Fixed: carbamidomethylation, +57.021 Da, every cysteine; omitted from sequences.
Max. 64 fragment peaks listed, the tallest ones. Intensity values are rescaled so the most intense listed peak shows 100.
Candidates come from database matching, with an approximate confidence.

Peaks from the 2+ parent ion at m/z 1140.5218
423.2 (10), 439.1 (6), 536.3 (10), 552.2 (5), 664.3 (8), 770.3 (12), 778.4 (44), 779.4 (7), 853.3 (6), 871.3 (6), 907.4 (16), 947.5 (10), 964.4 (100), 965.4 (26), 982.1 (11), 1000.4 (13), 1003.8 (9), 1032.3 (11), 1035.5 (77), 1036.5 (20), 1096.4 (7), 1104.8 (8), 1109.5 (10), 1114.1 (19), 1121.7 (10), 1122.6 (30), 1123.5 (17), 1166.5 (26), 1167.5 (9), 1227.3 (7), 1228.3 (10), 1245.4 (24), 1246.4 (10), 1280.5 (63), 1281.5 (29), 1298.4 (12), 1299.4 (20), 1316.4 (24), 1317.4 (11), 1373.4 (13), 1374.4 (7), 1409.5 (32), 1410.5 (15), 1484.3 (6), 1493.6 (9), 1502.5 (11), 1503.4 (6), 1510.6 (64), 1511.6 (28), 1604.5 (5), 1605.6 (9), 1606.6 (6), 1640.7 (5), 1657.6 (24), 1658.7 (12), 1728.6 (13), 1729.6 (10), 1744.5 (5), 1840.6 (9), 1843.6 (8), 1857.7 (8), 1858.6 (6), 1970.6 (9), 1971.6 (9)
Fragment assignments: 423.2 y3+ +LER(+6), 536.3 y4+ +L, 664.3 y5+ +Q, 778.4 y6+ +N, 907.4 y7+ +E, 964.4 y8+ +G, 1035.5 y9+ +A, 1166.5 y10+ +M, 1280.5 y11+ +N, 1409.5 y12+ +E, 1510.6 y13+ +T, 1657.6 y14+ +F, 1728.6 y15+ +A, 1843.6 y16+ +D, 1003.8 y17++ +Y, 552.2 b4+, 770.3 b6+ +AF, 871.3 b7+ +T, 1000.4 b8+ +E, 1245.4 b10+ +NM, 1316.4 b11+ +A, 1373.4 b12+ +G, 1502.5 b13+ +E, 1744.5 b15+ +NQ, 1857.7 b16+ +L, 1970.6 b17+ +L, 1493.6 y13-NH3+, 1640.7 y14-NH3+, 853.3 b7-H2O+, 982.1 b8-H2O+, 1096.4 b9-H2O+, 1227.3 b10-H2O+, 1228.3 b10-NH3+, 1298.4 b11-H2O+, 1299.4 b11-NH3+, 1484.3 b13-H2O+, 1840.6 b16-NH3+, 779.4 y6+ isotope, 965.4 y8+ isotope, 1036.5 y9+ isotope, 1167.5 y10+ isotope, 1246.4 b10+ isotope, 1281.5 y11+ isotope, 1317.4 b11+ isotope, 1374.4 b12+ isotope, 1410.5 y12+ isotope, 1503.4 b13+ isotope, 1511.6 y13+ isotope, 1658.7 y14+ isotope, 1729.6 y15+ isotope, 1858.6 b16+ isotope, 1971.6 b17+ isotope
Top hit: LCYDAFTENMAGENQLLER(+6)
Est. probability: 99%
Modified residues: a heavy SILAC label on R19
Molecular formula: C90[13C]6H148N26O34S2
Intensity explained: 87%
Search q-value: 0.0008
Taxon: Homo sapiens
Precursor neutral mass: 2279.029 Da
Residues whose order the peaks leave open: L1-C2, E18-R19

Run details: Sampled organism(s): Homo sapiens. Sample details: strain: 293T; material: cell lysate; extract: streptavidin affinity purification. Digestion protease: trypsin. Instrument for these spectra: LTQ Orbitrap Velos. Expect fragment mass errors of up to 0.5 m/z.